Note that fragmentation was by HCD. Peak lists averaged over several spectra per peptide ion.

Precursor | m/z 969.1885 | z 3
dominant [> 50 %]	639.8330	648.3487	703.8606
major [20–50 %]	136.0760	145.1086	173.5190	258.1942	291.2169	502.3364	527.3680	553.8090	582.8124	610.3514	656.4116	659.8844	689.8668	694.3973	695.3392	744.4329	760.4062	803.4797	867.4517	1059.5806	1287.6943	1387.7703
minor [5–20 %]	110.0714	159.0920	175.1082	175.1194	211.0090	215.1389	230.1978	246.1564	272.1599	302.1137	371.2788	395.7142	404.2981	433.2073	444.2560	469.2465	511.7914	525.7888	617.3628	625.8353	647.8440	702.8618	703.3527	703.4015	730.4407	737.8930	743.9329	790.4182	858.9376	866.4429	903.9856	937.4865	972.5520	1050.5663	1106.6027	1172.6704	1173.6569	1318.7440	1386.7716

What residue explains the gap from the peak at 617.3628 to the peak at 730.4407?
For a gap of 113.0779, the match is leucine or isoleucine (L/I), with residue mass 113.0841.

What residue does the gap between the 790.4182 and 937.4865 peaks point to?
Observed 147.0683, residue mass 147.0684, matched to phenylalanine (F).

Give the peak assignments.
175.1194 → y1
502.3364 → y4
617.3628 → y5
730.4407 → y6
972.5520 → y8
1059.5806 → y9
1172.6704 → y10
1287.6943 → y11
1386.7716 → y12
790.4182 → b4
395.7142 → b4^2
937.4865 → b5
469.2465 → b5^2
1050.5663 → b6
525.7888 → b6^2
582.8124 → b7^2
639.8330 → b8^2
703.8606 → b9^2
760.4062 → b10^2
867.4517 → b12^2
858.9376 → b12-17^2
246.1564 → a1
215.1389 → int LT
145.1086 → cleaved tag
1173.6569 → y10 13C
1387.7703 → y12 13C

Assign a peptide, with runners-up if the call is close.
1. [+144.1021]-EEK[+144.1021]DFLNNQIVDLSNQIDLLTR, probability 0.99

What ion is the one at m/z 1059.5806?
m/z 1059.5806: y9, the last 9 residues (SNQIDLLTR), charge 1+.